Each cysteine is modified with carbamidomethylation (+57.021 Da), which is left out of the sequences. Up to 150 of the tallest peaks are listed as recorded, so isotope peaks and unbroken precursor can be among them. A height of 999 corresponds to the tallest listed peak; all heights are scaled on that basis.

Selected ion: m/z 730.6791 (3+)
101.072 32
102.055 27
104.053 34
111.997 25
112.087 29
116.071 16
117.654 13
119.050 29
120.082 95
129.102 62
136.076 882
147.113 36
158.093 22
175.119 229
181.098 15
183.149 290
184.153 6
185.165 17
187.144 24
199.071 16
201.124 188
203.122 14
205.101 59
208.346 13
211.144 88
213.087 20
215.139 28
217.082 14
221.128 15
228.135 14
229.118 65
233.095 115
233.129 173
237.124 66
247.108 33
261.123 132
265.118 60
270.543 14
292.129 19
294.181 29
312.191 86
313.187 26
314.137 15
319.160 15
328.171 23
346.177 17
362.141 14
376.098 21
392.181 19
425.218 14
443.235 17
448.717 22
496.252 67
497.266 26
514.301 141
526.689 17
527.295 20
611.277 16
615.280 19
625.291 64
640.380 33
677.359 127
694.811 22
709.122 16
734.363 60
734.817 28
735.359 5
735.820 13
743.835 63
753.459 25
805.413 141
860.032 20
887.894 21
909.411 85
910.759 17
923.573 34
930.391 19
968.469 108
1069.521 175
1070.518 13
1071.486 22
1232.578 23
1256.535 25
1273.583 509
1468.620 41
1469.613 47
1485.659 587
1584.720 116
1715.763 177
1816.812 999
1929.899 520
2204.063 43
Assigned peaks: 175.119 -> y1, 496.252 -> y4, 625.291 -> y5, 448.717 -> y7^2, 1273.583 -> y10, 694.811 -> y11^2, 1485.659 -> y12, 1584.720 -> y13, 1715.763 -> y14, 1816.812 -> y15, 1929.899 -> y16, 261.123 -> b2, 158.093 -> y1-17, 1256.535 -> y10-17, 1468.620 -> y12-17, 734.817 -> y12-17^2, 233.129 -> a2, 183.149 -> internal-PI-28, 187.144 -> internal-IT-28, 199.071 -> internal-DT-18, 205.101 -> internal-TM-28, 211.144 -> internal-PI, 213.087 -> internal-PD, 215.139 -> internal-IT, 217.082 -> internal-DT, 233.095 -> internal-TM, 294.181 -> internal-PIT-18, 312.191 -> internal-PIT, 314.137 -> internal-PDT, 328.171 -> internal-MVP, 346.177 -> internal-ITM, 443.235 -> internal-PITM, 102.055 -> immonium E, 104.053 -> immonium M, 112.087 -> immonium R-17, 120.082 -> immonium F, 136.076 -> immonium Y, 184.153 -> internal-PI-28 iso1, 1469.613 -> y12-17 iso1
Hits:
* YPITMVPDTFERDESYAR (99%)
Modified residues: none
Calculated mass: 2189.0099 Da
Matched intensity: 73%
Bonds covered: 11 of 17
Protein match: Lysine--tRNA ligase (lysK, S6A0Z2)
Protein positions: 96-113
Order not shown by the fragments: Y1-P2, T9-E11, R12-D13, S15-A17

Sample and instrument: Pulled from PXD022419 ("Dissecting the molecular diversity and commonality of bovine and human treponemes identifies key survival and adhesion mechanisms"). Sample conditions: organism: Treponema pedis; material: cell pellet. Proteins were subjected to digestion with trypsin. Spectra from Q Exactive.